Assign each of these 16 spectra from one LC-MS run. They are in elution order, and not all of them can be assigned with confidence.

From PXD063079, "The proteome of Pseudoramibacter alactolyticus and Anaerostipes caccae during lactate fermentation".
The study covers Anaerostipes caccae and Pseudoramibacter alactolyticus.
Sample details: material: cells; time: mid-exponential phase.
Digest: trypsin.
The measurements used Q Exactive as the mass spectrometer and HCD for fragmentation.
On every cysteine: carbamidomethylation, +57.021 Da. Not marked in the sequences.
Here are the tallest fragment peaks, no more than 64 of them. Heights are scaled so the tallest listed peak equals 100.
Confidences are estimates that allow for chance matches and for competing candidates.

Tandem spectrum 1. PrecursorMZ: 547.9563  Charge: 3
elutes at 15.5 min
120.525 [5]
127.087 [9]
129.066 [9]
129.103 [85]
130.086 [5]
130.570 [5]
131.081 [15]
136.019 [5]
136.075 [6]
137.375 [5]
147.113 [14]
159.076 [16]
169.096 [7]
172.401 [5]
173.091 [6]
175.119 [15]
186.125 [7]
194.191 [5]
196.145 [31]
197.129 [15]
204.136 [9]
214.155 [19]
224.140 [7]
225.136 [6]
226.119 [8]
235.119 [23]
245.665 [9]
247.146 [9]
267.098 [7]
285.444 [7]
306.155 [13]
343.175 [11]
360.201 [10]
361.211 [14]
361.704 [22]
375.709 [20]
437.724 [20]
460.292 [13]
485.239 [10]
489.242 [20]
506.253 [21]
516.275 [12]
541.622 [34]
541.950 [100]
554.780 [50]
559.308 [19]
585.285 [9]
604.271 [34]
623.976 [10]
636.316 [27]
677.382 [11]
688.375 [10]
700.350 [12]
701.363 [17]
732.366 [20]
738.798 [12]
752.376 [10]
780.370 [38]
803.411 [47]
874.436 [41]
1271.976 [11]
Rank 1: QIKYPHAAKDEQGR selected as M+1
Match confidence: near certain, 99%
Explained intensity: 51% | Backbone bonds with an ion: 11 of 13 | Residues whose order the peaks leave open: Q1-I2, Q12-G13
Annotated peaks: immonium Y = 136.08 | y1 = 175.12 | a2 = 214.16 | b2-H2O = 224.14 | internal PH = 235.12 | internal PHA = 306.16 | y3-NH3 = 343.18 | y3 = 360.20 | y8²⁺ = 437.72 | y4 = 489.24 | y9²⁺ = 506.25 | b4-NH3 = 516.28 | p-H2O³⁺ = 541.62 | p-NH3³⁺ = 541.95 | y10²⁺ = 554.78 | y5 = 604.27 | y11²⁺ = 636.32 | y12²⁺ = 700.35 | y6 = 732.37 | y7 = 803.41 | y8 = 874.44

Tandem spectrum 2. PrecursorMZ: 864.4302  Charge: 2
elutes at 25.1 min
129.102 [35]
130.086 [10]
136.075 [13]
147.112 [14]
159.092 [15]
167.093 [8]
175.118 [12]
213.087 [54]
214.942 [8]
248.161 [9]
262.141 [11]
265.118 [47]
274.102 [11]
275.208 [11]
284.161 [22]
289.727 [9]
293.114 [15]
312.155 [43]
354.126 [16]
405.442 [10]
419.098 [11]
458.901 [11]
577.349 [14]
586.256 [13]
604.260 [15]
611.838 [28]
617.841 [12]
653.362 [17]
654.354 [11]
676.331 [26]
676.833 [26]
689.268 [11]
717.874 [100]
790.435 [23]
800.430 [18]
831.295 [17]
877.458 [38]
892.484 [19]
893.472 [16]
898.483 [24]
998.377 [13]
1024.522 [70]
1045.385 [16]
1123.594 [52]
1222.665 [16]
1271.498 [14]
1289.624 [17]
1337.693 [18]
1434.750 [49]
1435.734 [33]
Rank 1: EYPDVVFSHGTGYKK selected as M+1
Match confidence: near certain, 99%
Explained intensity: 61% | Backbone bonds with an ion: 10 of 14 | Residues whose order the peaks leave open: E1-Y2, G10-Y13
Annotated peaks: y1-H2O = 129.10 | y1-NH3 = 130.09 | immonium Y = 136.08 | y1 = 147.11 | internal PD = 213.09 | a2 = 265.12 | y2 = 275.21 | b2 = 293.11 | internal PDV = 312.16 | b5-H2O = 586.26 | b5 = 604.26 | y11²⁺ = 611.84 | y6 = 653.36 | y13²⁺ = 717.87 | y7 = 790.44 | y8 = 877.46 | y9 = 1024.52 | y10 = 1123.59 | y11 = 1222.67 | y12 = 1337.69 | y13 = 1434.75

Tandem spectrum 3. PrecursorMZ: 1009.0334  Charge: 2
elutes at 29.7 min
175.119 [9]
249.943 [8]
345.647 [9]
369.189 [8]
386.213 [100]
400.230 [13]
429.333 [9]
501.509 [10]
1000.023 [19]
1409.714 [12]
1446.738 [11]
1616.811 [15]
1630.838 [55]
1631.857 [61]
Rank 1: RKDGIPATVTAIEYDPNR selected as M+1
Match confidence: toss-up, 60%
Annotated peaks: y1 = 175.12 | y3-NH3 = 369.19 | y3 = 386.21 | b3 = 400.23 | p-NH3²⁺ = 1000.02 | y13 = 1446.74 | y15 = 1616.81 | b15 = 1630.84

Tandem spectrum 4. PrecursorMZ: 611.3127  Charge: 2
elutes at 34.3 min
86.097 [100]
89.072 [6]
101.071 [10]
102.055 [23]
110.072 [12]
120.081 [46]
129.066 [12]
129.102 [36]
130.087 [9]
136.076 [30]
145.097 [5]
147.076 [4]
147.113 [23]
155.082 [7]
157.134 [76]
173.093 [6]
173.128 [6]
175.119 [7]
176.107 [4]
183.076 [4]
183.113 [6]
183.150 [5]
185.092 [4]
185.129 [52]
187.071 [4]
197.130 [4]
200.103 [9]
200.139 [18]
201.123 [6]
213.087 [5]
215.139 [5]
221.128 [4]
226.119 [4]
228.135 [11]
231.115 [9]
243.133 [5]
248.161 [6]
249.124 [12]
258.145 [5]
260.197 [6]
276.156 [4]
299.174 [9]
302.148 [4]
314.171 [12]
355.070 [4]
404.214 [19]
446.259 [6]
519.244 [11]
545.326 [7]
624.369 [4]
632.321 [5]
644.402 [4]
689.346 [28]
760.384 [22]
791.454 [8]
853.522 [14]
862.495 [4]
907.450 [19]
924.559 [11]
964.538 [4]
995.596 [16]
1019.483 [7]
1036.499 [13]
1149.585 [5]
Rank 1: ALEFAGLDGAEK selected as M+1
Match confidence: near certain, 99%
Explained intensity: 64% | Backbone bonds with an ion: 10 of 11 | Residues whose order the peaks leave open: G9-A10
Annotated peaks: immonium L/I = 86.10 | internal AG-CO = 101.07 | immonium E = 102.06 | immonium F = 120.08 | internal AG = 129.07 | y1-H2O = 129.10 | y1-NH3 = 130.09 | y1 = 147.11 | a2 = 157.13 | b2 = 185.13 | internal LE-CO = 215.14 | internal LE = 243.13 | y2-H2O = 258.15 | y2 = 276.16 | b3 = 314.17 | y4 = 404.21 | y5 = 519.24 | y6 = 632.32 | y7 = 689.35 | y8 = 760.38 | y9 = 907.45 | y10 = 1036.50 | y11 = 1149.59

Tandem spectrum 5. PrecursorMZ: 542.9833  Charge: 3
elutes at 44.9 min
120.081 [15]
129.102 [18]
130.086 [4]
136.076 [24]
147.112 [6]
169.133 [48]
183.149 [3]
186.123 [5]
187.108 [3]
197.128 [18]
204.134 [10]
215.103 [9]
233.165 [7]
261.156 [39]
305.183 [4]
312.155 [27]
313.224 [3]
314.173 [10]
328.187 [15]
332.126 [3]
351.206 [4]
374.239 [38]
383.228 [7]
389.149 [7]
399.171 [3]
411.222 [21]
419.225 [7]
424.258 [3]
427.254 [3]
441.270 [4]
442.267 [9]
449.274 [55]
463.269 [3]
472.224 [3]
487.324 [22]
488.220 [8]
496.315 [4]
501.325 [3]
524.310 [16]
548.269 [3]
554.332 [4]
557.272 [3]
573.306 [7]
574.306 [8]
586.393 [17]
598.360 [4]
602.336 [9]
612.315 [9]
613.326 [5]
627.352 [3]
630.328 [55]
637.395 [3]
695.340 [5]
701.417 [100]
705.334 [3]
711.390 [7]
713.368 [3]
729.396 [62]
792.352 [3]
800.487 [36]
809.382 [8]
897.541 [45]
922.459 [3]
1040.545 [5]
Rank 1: KLAEMGVPVDVIIGGK selected as M+1
Match confidence: near certain, 99%
Explained intensity: 84% | Backbone bonds with an ion: 13 of 15 | Residues whose order the peaks leave open: K1-A3
Annotated peaks: y1-H2O = 129.10 | y1-NH3 = 130.09 | y1 = 147.11 | internal VP-CO = 169.13 | y2-H2O = 186.12 | y2-NH3 = 187.11 | internal VP = 197.13 | y2 = 204.13 | internal VD = 215.10 | y3 = 261.16 | internal PVD = 312.16 | b3 = 313.22 | internal LAE = 314.17 | internal DVI = 328.19 | internal AEM = 332.13 | y4 = 374.24 | internal AEMG = 389.15 | internal VPVD = 411.22 | b4-H2O = 424.26 | internal VDVI = 427.25 | internal DVII = 441.27 | b4 = 442.27 | y9²⁺ = 449.27 | y5 = 487.32 | internal PVDVI = 524.31 | b5 = 573.31 | b5 isotope = 574.31 | y6 = 586.39 | a6 = 602.34 | b6-H2O = 612.32 | b6 = 630.33 | internal PVDVII = 637.40 | y7 = 701.42 | b7-H2O = 711.39 | b7 = 729.40 | y8 = 800.49 | y9 = 897.54 | b10 = 1040.55

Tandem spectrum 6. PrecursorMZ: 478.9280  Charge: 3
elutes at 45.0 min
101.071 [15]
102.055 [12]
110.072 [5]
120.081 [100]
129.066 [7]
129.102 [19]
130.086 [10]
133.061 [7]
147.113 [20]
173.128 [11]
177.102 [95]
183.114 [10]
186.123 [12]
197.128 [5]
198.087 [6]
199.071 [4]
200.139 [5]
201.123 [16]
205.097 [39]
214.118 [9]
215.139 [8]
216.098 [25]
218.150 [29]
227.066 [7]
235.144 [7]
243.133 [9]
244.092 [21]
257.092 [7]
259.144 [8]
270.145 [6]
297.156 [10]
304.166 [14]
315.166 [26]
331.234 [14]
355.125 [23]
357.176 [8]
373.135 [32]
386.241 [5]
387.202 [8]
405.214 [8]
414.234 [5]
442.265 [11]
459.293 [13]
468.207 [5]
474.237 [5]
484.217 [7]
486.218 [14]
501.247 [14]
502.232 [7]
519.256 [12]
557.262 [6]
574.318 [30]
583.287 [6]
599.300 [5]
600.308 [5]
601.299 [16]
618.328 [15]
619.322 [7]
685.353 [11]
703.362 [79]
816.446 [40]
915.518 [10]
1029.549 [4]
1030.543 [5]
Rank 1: GFVTNVLEDQIAK selected as M+1
Match confidence: near certain, 99%
Explained intensity: 86% | Backbone bonds with an ion: 11 of 12 | Residues whose order the peaks leave open: G1-F2
Annotated peaks: immonium Q = 101.07 | immonium E = 102.06 | immonium F = 120.08 | y1-H2O = 129.10 | y1-NH3 = 130.09 | y1 = 147.11 | a2 = 177.10 | internal NV-CO = 186.12 | internal TN-H2O = 198.09 | y2-H2O = 200.14 | y2-NH3 = 201.12 | b2 = 205.10 | internal NV = 214.12 | internal LE-CO = 215.14 | internal TN = 216.10 | y2 = 218.15 | internal LE = 243.13 | internal DQ = 244.09 | internal VTN-H2O = 297.16 | b3 = 304.17 | internal VTN = 315.17 | y3 = 331.23 | internal EDQ-H2O = 355.13 | internal DQI = 357.18 | internal EDQ = 373.14 | b4-H2O = 387.20 | b4 = 405.21 | internal VTNV = 414.23 | y4-NH3 = 442.27 | y4 = 459.29 | internal LEDQ = 486.22 | b5-H2O = 501.25 | b5-NH3 = 502.23 | b5 = 519.26 | y5 = 574.32 | b6-NH3 = 601.30 | b6 = 618.33 | y6-H2O = 685.35 | y6 = 703.36 | y7 = 816.45 | y8 = 915.52 | y9 = 1029.55

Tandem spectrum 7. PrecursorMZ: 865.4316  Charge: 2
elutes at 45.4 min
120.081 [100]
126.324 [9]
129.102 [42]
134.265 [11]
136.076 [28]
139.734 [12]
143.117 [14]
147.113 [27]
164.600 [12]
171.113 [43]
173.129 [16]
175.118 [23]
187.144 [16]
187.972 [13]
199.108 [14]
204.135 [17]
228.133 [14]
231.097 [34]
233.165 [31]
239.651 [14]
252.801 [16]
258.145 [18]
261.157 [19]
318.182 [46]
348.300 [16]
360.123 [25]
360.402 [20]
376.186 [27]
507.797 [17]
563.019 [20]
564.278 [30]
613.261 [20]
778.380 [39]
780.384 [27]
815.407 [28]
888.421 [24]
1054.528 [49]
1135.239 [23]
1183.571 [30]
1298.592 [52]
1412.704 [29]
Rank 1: VAFLDEYLDVCKEK selected as M+1
Match confidence: near certain, 99%
Explained intensity: 54% | Backbone bonds with an ion: 9 of 13 | Residues whose order the peaks leave open: Y7-L8, D9-V10, C11-E13
Annotated peaks: immonium F = 120.08 | y1-H2O = 129.10 | immonium Y = 136.08 | a2 = 143.12 | y1 = 147.11 | b2 = 171.11 | y2-H2O = 258.15 | b3 = 318.18 | internal FLD = 376.19 | y4 = 564.28 | y6 = 778.38 | y13²⁺ = 815.41 | y8 = 1054.53 | y9 = 1183.57 | y10 = 1298.59

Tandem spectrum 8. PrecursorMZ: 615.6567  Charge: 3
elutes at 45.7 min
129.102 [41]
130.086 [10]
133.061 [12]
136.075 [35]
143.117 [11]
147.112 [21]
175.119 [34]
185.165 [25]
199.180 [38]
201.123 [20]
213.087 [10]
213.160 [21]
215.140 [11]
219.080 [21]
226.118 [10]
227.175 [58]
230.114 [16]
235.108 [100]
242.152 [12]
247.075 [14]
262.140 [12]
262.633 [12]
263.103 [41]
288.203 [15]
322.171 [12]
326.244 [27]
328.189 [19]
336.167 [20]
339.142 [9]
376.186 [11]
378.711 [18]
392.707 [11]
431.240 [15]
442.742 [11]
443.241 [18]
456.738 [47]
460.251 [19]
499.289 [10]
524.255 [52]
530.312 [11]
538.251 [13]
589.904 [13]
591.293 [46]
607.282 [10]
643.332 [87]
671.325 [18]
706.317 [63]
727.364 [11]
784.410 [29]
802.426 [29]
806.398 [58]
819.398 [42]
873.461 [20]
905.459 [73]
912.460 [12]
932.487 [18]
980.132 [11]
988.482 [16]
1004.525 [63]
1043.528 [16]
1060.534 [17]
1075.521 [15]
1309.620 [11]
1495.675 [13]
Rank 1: TREHFLQLIDMGIDR selected as M+1
Match confidence: near certain, 99%
Explained intensity: 34% | Backbone bonds with an ion: 9 of 14 | Residues whose order the peaks leave open: T1-H4, G12-D14
Annotated peaks: y1 = 175.12 | b4²⁺ = 262.63 | b5²⁺ = 336.17 | b6²⁺ = 392.71 | b7²⁺ = 456.74 | y4 = 460.25 | b4 = 524.26 | y5 = 591.29 | a5 = 643.33 | b5 = 671.33 | y6 = 706.32 | b6 = 784.41 | y7 = 819.40 | b7 = 912.46 | y8 = 932.49 | y9-NH3 = 1043.53 | y9 = 1060.53

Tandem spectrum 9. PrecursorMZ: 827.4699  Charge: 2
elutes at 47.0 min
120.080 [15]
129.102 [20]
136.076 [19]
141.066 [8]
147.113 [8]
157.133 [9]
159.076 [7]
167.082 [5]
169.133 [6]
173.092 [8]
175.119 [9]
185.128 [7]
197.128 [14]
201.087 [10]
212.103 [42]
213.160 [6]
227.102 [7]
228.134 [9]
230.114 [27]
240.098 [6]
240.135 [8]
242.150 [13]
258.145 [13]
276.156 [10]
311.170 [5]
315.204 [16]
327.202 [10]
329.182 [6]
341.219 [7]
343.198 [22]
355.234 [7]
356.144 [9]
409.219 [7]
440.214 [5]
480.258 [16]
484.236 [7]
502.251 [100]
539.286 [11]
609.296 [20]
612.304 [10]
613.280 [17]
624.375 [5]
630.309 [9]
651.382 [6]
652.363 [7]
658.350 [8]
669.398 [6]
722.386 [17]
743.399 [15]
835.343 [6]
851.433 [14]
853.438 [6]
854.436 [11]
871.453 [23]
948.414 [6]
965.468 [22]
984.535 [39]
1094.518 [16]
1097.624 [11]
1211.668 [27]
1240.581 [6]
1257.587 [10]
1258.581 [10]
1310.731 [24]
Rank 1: GTAIVNLIQLQPEEK selected as M+1
Match confidence: near certain, 99%
Explained intensity: 68% | Backbone bonds with an ion: 12 of 14 | Residues whose order the peaks leave open: G1-T2, P12-E13
Annotated peaks: y1-H2O = 129.10 | b2-H2O = 141.07 | y1 = 147.11 | internal AI-CO = 157.13 | b2 = 159.08 | internal TA = 173.09 | internal AI = 185.13 | b3-H2O = 212.10 | internal IV = 213.16 | internal PE = 227.10 | internal NL = 228.13 | b3 = 230.11 | internal IQ = 242.15 | y2-H2O = 258.15 | y2 = 276.16 | a4 = 315.20 | internal IVN = 327.20 | internal NLI = 341.22 | b4 = 343.20 | internal LIQ = 355.23 | internal PEE = 356.14 | y4-H2O = 484.24 | y4 = 502.25 | b6-NH3 = 539.29 | y5-H2O = 612.30 | y5-NH3 = 613.28 | y5 = 630.31 | b7-H2O = 651.38 | b7-NH3 = 652.36 | b7 = 669.40 | y6 = 743.40 | y7-H2O = 853.44 | y7-H2O isotope = 854.44 | y7 = 871.45 | y8 = 984.54 | y9 = 1097.62 | y10 = 1211.67 | y11 = 1310.73

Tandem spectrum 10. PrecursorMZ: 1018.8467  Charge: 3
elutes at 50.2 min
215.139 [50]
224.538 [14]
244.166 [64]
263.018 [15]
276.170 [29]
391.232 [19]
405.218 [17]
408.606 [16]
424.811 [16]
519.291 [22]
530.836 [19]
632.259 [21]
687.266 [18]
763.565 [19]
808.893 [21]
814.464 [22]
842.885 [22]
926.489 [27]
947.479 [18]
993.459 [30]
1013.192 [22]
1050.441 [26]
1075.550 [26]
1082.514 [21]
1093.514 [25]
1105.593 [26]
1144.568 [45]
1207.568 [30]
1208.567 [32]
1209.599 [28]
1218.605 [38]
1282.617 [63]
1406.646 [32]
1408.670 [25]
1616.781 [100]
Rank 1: TLFKEFAENEVKPLAQDVDETEQFPK selected as M+2
Match confidence: likely, 80%
Lower-ranked matches: TLFKEFAEN(deam)EVKPLAQDVDETEQFPK selected as M+1 (long shot, 10%)
A deamidated peptide is hard to tell from a heavier isotope of the unmodified one.
Annotated peaks (best match): b2 = 215.14 | y2 = 244.17 | internal FK = 276.17 | y3 = 391.23 | y4 = 519.29 | y14²⁺ = 808.89 | y8 = 993.46 | y10 = 1207.57 | y21-H2O²⁺ = 1208.57 | b10 = 1209.60 | y12 = 1406.65 | y14 = 1616.78

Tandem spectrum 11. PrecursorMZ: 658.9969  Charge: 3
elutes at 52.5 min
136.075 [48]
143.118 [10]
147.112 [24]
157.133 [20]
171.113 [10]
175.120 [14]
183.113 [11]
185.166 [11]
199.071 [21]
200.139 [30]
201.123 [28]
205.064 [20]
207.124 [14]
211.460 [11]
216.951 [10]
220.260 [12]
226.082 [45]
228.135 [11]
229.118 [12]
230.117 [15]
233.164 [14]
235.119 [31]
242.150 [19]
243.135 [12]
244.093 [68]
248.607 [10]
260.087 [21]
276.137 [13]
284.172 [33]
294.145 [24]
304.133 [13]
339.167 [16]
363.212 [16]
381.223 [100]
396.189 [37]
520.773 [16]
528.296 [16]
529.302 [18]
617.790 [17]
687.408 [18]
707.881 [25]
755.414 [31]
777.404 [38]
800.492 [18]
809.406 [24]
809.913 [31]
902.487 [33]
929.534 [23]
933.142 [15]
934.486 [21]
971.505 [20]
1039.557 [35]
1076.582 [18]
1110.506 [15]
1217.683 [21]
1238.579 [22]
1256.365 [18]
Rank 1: ENIGM(ox)VFQHFNLFPHK selected as M+1
Match confidence: near certain, 99%
Explained intensity: 44% | Backbone bonds with an ion: 9 of 15 | Residues whose order the peaks leave open: E1-N2, G4-Q8, N11-L12
Annotated peaks: y1 = 147.11 | b2-H2O = 226.08 | b2 = 244.09 | y2 = 284.17 | internal GM(ox)V = 304.13 | b3-H2O = 339.17 | y3-H2O = 363.21 | y3 = 381.22 | b4-H2O = 396.19 | y4 = 528.30 | y4 isotope = 529.30 | y6 = 755.41 | y13-CH4SO²⁺ = 777.40 | y13²⁺ = 809.41 | y13²⁺ isotope = 809.91 | y7 = 902.49 | y8 = 1039.56

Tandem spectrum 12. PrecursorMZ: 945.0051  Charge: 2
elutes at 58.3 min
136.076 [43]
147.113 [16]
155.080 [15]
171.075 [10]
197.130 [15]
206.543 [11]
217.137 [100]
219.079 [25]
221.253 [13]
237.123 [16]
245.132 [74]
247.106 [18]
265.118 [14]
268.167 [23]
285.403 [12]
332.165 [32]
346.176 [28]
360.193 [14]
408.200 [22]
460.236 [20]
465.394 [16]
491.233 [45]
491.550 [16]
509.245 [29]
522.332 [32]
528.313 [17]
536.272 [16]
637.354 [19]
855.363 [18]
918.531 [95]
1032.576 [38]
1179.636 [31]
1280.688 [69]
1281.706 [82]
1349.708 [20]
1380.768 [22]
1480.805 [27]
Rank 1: MIYTVTFNPAIDYVIK selected as M+1
Match confidence: near certain, 99%
Explained intensity: 62% | Backbone bonds with an ion: 10 of 15 | Residues whose order the peaks leave open: M1-I2, P9-I11, Y13-I15
Annotated peaks: immonium Y = 136.08 | y1 = 147.11 | a2 = 217.14 | internal YT-CO = 237.12 | b2 = 245.13 | internal YT-H2O = 247.11 | internal YT = 265.12 | b3 = 408.20 | b4-H2O = 491.23 | b4 = 509.25 | y4 = 522.33 | y5 = 637.35 | y8 = 918.53 | y9 = 1032.58 | y10 = 1179.64 | y11 = 1280.69 | y13 = 1480.81

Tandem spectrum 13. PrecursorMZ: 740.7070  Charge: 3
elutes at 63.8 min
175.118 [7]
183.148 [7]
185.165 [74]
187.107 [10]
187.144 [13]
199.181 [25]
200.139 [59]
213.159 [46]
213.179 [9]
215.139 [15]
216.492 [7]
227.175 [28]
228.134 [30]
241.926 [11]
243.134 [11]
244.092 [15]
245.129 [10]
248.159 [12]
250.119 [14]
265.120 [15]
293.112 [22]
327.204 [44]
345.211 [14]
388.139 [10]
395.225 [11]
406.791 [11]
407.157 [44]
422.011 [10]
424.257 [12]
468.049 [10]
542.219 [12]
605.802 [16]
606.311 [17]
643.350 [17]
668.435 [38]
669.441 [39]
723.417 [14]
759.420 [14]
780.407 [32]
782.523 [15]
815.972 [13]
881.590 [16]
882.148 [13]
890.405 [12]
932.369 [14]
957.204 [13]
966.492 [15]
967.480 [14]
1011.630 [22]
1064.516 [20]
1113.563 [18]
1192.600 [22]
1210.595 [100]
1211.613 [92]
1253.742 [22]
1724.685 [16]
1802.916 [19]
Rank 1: VLNIYENYPFWHTFFTK selected as M+1
Match confidence: near certain, 99%
Explained intensity: 37% | Backbone bonds with an ion: 10 of 16 | Residues whose order the peaks leave open: V1-L2, Y5-Y8, T13-F14, T16-K17
Annotated peaks: a2 = 185.17 | b2 = 213.16 | y2 = 248.16 | b3 = 327.20 | y3 = 395.23 | internal YEN = 407.16 | y9²⁺ = 605.80 | y5 = 643.35 | y6 = 780.41 | y13²⁺ = 890.41 | y7 = 966.49 | y8 = 1113.56 | y9-H2O = 1192.60 | y9 = 1210.60

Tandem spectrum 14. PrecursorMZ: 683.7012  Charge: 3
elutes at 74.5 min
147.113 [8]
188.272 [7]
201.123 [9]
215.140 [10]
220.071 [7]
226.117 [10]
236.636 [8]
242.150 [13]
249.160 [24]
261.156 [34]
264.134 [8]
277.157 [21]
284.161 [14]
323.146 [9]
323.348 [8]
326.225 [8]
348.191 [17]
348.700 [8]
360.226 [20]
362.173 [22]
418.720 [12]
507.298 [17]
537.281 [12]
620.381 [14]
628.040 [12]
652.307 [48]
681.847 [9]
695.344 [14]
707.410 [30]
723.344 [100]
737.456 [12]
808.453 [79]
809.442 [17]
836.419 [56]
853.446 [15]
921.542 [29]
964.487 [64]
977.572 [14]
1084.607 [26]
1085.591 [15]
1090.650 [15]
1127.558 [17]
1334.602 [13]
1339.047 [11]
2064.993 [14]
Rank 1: HGQTLDALQYLTSLFVNK selected as M+1
Match confidence: near certain, 99%
Explained intensity: 76% | Backbone bonds with an ion: 14 of 17 | Residues whose order the peaks leave open: H1-Q3, T4-L5
Annotated peaks: y1 = 147.11 | internal SL = 201.12 | internal TL = 215.14 | internal LQ = 242.15 | internal YL-CO = 249.16 | y2 = 261.16 | internal YL = 277.16 | b3 = 323.15 | internal SLF = 348.19 | y3 = 360.23 | b7²⁺ = 362.17 | b8²⁺ = 418.72 | y4 = 507.30 | b5 = 537.28 | y5 = 620.38 | b6 = 652.31 | a7 = 695.34 | y6 = 707.41 | b7 = 723.34 | y7 = 808.45 | b8 = 836.42 | y8 = 921.54 | b9 = 964.49 | y9 = 1084.61 | b10 = 1127.56

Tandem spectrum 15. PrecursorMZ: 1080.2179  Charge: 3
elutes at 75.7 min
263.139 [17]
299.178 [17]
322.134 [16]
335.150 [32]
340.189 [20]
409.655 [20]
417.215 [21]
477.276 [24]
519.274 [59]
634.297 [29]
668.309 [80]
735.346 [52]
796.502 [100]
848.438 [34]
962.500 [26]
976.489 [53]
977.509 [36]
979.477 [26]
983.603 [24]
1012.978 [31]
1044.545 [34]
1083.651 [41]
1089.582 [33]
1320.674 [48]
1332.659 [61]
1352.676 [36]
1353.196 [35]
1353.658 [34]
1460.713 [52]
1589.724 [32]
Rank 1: YVLTPEIFDLLESQGAGAGGEIQLTDAICR selected as M+2
Match confidence: very likely, 90%
Explained intensity: 41% | Backbone bonds with an ion: 11 of 29 | Residues whose order the peaks leave open: Y1-V2, L3-T4, P5-A16, G17-A18, G19-E21, A27-I28, C29-R30
Annotated peaks: b2 = 263.14 | y2 = 335.15 | internal PEI = 340.19 | b4 = 477.28 | y4 = 519.27 | y5 = 634.30 | y6 = 735.35 | y7 = 848.44 | y8 = 976.49 | y9 = 1089.58 | y12 = 1332.66 | y14 = 1460.71

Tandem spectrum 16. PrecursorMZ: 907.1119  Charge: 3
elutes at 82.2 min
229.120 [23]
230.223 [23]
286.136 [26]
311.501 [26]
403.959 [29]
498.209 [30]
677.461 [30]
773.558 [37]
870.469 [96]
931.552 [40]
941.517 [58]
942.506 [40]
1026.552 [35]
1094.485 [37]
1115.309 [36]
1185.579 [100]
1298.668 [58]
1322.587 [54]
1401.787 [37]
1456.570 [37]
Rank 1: LGDDPFGDYIVEVLDEAGIDTSHIK selected as M+1
Match confidence: toss-up, 60%
Annotated peaks: internal VE = 229.12 | b3 = 286.14 | y8 = 870.47 | y9 = 941.52 | y17-H2O²⁺ = 942.51 | y11 = 1185.58 | y12 = 1298.67